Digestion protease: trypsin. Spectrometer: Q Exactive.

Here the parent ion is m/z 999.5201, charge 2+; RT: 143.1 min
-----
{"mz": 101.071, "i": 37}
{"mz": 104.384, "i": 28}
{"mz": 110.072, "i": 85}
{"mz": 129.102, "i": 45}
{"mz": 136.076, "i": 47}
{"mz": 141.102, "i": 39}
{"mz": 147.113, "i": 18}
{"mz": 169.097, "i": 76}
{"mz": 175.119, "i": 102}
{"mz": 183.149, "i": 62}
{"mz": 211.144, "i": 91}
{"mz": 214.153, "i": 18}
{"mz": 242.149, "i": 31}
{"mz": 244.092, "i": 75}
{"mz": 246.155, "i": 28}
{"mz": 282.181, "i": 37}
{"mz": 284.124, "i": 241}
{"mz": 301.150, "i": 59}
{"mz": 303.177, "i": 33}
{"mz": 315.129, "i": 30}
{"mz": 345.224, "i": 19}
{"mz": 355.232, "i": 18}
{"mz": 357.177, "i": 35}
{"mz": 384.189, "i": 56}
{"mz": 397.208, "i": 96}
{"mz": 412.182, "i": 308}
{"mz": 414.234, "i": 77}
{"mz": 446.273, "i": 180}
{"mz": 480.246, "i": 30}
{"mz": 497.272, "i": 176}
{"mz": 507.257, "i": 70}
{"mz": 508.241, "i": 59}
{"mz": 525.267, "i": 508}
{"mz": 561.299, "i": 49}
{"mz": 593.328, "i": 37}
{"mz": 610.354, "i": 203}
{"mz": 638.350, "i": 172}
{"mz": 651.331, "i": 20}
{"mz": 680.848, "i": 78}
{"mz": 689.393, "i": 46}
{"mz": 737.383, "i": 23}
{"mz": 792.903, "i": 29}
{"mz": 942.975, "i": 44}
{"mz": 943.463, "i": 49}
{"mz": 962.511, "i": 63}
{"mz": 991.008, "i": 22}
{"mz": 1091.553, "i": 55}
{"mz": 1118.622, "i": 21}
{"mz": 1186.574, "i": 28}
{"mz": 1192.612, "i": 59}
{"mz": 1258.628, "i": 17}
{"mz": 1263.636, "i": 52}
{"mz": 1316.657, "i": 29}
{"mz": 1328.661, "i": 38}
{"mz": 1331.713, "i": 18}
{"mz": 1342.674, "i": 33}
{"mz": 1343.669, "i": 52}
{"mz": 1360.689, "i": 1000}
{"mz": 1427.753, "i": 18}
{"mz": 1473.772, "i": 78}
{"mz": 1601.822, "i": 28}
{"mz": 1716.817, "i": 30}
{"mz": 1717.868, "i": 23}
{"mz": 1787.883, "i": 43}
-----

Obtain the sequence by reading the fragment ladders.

Precursor neutral mass is 1997.026 Da (m/z 999.5201, charge state 2+).

y ladder, read from the C-terminal end, beginning with water plus a proton (19.018):
y1 175.119: +156.101 = R
y2 246.155: +71.036 = A
y3 345.224: +99.069 = V
y4 446.273: +101.049 = T
y5 561.299: +115.026 = D
y6 689.393: +128.094 = K
y8 962.511: +273.118 = a gap (could be C(+57.02) + L/I, or S + W, in either order)
y9 1091.553: +129.042 = E
y11 1263.636: +172.083 = a gap (could be A + T, in either order)
y12 1360.689: +97.053 = P
y13 1473.772: +113.083 = L/I
y14 1601.822: +128.050 = Q
y? 1787.883: +186.061 = a gap (could be W, or A + D, or E + G, in either order)
What remains between the final y ion and the whole peptide (MH+)? 210.15 = a gap (could be L/I + P, in either order)

Reading from the N-terminal end, the b series starts at a proton (1.007):
b2 211.144: +210.137 = a gap (could be L/I + P, in either order)
b3 282.181: +71.037 = A
b4 397.208: +115.027 = D
b5 525.267: +128.059 = Q
b6 638.350: +113.083 = L/I

Reading, N- to C-terminus: [210.137]ADQLP[172.083]E[273.118]KDTVAR (unresolved stretches are given as masses). Each L may be isoleucine.

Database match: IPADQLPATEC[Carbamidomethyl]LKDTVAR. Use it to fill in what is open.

IP accounts for the 210.137 gap (calc. 210.137).
AT accounts for the 172.083 gap (calc. 172.085).
C[Carbamidomethyl]L accounts for the 273.118 gap (calc. 273.115).
The peptide's calculated mass is 1997.025 Da.

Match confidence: 99%
Explained peaks:
101.071,imm Q
141.102,int(PA-CO)
169.097,int(PA)
175.119,y1+
183.149,a2+
211.144,b2+
214.153,int(QL-CO)
242.149,int(QL)
244.092,int(DQ)
246.155,y2+
282.181,b3+
284.124,int(PAD)
315.129,int(ADQ)
345.224,y3+
357.177,int(DQL)
397.208,b4+
412.182,int(PADQ)
446.273,y4+
497.272,a5+
507.257,b5-H2O+
508.241,b5-NH3+
525.267,b5+
561.299,y5+
610.354,a6+
638.350,b6+
680.848,y12++
689.393,y6+
737.383,y13++
792.903,y14-NH3++
942.975,y17++
962.511,y8+
991.008,precursor-NH3++
1091.553,y9+
1263.636,y11+
1342.674,y12-H2O+
1343.669,y12-NH3+
1360.689,y12+
1473.772,y13+
1601.822,y14+
1787.883,y16+